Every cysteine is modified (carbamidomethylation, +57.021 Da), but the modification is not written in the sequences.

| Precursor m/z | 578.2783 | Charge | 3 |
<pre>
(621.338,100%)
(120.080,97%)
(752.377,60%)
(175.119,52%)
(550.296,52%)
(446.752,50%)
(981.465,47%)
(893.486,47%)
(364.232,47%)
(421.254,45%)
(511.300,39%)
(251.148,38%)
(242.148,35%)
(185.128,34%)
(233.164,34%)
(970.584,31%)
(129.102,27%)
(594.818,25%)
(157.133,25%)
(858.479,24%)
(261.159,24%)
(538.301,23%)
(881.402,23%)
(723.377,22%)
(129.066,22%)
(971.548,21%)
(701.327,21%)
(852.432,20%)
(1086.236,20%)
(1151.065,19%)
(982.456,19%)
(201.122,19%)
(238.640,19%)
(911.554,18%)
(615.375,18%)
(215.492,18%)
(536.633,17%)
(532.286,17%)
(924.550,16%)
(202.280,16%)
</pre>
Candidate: LHLFPDEEMAEFVR, probability 90%
Chemical formula: C79H117N19O23S
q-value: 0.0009
Organism: Caenorhabditis elegans
Measured neutral mass: 1731.813 Da
Order not shown by the fragments: L1-H2, P5-D6, F12-V13
Fragment ions: immonium F at 120.080, y1+ at 175.119, int(LF-CO) at 233.164, b2+ at 251.148, int(LF) at 261.159, b3+ at 364.232, y3+ at 421.254, b4+ at 511.300, y4-H2O+ at 532.286, y4+ at 550.296, y5+ at 621.338, b6+ at 723.377, y6+ at 752.377, b7+ at 852.432, y7+ at 881.402, b8+ at 981.465

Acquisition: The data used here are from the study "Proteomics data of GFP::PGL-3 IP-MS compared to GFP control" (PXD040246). The sample originates from Caenorhabditis elegans. Recorded for this sample: material: embryos; treatment: heat stress (26 °C); extract: GFP-Trap immunoprecipitation. Digest: trypsin. Acquisition: HCD on Orbitrap Exploris 480.